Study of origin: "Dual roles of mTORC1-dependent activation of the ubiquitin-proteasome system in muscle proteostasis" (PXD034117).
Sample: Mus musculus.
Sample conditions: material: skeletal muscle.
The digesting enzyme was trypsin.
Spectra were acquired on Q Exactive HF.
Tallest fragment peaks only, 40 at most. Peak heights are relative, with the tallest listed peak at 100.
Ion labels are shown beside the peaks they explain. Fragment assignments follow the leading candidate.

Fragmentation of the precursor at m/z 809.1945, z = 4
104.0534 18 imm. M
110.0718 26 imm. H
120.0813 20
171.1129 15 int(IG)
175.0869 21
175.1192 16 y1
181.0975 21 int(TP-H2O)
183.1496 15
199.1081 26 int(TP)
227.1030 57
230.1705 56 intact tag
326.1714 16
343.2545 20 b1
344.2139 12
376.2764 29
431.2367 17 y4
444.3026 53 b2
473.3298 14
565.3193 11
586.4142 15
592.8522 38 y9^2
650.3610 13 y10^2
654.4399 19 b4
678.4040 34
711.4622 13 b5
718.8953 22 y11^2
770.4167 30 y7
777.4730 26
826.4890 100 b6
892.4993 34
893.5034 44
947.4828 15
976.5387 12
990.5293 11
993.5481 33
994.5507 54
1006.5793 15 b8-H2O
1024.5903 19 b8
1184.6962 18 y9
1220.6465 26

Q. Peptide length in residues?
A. 25 amino acid residues.

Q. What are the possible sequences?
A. (+229.16)-LTPIGDPTM(+15.99)VVEWLHDGK(+229.16)PLEAANR
Estimated confidence: 95%
Close rivals: none close